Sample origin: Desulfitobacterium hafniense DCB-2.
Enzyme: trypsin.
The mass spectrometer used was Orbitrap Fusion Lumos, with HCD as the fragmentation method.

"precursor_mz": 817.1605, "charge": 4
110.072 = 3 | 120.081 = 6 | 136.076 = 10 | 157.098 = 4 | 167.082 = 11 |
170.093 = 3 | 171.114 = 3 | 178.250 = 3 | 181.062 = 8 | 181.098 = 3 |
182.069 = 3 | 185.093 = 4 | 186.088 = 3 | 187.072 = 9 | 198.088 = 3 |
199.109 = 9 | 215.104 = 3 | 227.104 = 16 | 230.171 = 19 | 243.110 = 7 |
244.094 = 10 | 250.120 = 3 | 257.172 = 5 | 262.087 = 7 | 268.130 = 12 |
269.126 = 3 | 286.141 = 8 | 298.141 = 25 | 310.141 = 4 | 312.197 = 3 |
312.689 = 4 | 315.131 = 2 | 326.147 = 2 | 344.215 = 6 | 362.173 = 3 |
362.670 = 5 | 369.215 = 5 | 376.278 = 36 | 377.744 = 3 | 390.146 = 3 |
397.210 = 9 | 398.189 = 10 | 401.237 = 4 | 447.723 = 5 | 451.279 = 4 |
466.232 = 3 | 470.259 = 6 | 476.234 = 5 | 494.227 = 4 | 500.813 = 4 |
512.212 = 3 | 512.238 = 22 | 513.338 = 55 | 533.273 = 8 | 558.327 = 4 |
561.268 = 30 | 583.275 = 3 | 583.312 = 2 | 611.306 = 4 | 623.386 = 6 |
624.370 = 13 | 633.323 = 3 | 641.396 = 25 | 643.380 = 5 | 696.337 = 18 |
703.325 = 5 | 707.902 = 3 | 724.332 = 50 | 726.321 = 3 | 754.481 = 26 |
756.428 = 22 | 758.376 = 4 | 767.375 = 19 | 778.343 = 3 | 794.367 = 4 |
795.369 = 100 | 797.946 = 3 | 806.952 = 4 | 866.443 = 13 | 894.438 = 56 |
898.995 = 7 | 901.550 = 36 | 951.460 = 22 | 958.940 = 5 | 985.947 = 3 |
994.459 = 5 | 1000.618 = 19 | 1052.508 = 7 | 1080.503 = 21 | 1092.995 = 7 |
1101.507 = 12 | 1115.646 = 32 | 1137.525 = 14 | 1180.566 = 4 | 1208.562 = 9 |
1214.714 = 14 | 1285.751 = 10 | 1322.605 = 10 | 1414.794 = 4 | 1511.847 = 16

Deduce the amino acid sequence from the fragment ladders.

For precursor m/z 817.1605 and charge 4+: neutral mass 3264.613 Da.

y ladder (C-terminus first), start = water + proton (19.018):
y1 376.278: +357.260 = K(+229.16)
y2 513.338: +137.060 = H
y3 641.396: +128.058 = Q
y4 754.481: +113.085 = L/I
y5 901.550: +147.069 = F
y6 1000.618: +99.068 = V
y7 1115.646: +115.028 = D
y8 1214.714: +99.068 = V
y9 1285.751: +71.037 = A
y10 1414.794: +129.043 = E
y11 1511.847: +97.053 = P
Interval from the last y ion to the full peptide (MH+): 1753.77 = a gap of unknown composition

b ions in order from the N-terminus, measured from a proton (1.007):
b1 344.215: +343.208 = N with the terminal +229.16
b2 401.237: +57.022 = G
b3 561.268: +160.031 = C(+57.02)
b4 724.332: +163.064 = Y
b5 795.369: +71.037 = A
b6 894.438: +99.069 = V
b7 951.460: +57.022 = G
b8 1080.503: +129.043 = E
b9 1137.525: +57.022 = G
b10 1208.562: +71.037 = A
b11 1322.605: +114.043 = N

Between the cleavages of b 1322.605 and y 1511.847, by the precursor mass: 432.18 = a gap of unknown composition

Reading, N- to C-terminus: [TMT6plex]-NGC[Carbamidomethyl]YAVGEGAN[432.18]PEAVDVFLQHK[TMT6plex] (unresolved stretches are given as masses). Each L may be isoleucine.

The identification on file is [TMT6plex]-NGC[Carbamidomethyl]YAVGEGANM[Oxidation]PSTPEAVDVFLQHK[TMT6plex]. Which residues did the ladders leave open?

The gap of 432.18 is M[Oxidation]PST, calculated 432.168.
Calculated mass 3264.595 Da; observed 3264.613 Da.

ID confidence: high
Annotated peaks: 376.278 is y1, 513.338 is y2, 257.172 is y2²⁺, 641.396 is y3, 754.481 is y4, 377.744 is y4²⁺, 901.550 is y5, 451.279 is y5²⁺, 1000.618 is y6, 500.813 is y6²⁺, 1115.646 is y7, 558.327 is y7²⁺, 1214.714 is y8, 1285.751 is y9, 643.380 is y9²⁺, 1414.794 is y10, 707.902 is y10²⁺, 1511.847 is y11, 756.428 is y11²⁺, 806.952 is y12²⁺, 898.995 is y14²⁺, 344.215 is b1, 401.237 is b2, 561.268 is b3, 724.332 is b4, 795.369 is b5, 894.438 is b6, 951.460 is b7, 1080.503 is b8, 1137.525 is b9, 1208.562 is b10, 1322.605 is b11, 623.386 is y3-H2O, 624.370 is y3-NH3, 312.689 is y3-NH3²⁺, 797.946 is y12-H2O²⁺, 778.343 is b5-NH3, 533.273 is a3, 696.337 is a4, 767.375 is a5, 866.443 is a6, 1052.508 is a8, 1180.566 is a10, 157.098 is internal VG, 167.082 is internal PS-H2O, 171.114 is internal AV, 181.098 is internal TP-H2O, 185.093 is internal PS, 186.088 is internal AN, 187.072 is internal GE, 199.109 is internal TP, 215.104 is internal VD, 227.104 is internal PE, 243.110 is internal GAN, 244.094 is internal GEG, 262.087 is internal NM[Oxidation], 268.130 is internal VGE-H2O, 286.141 is internal VGE, 298.141 is internal PEA, 315.131 is internal GEGA, 362.173 is internal DVF, 390.146 is internal GANM[Oxidation], 397.210 is internal PEAV, 512.238 is internal PSTPE, 583.275 is internal PSTPEA, 611.306 is internal PEAVDV, 110.072 is imm. H, 120.081 is imm. F, 136.076 is imm. Y, 230.171 is tag ion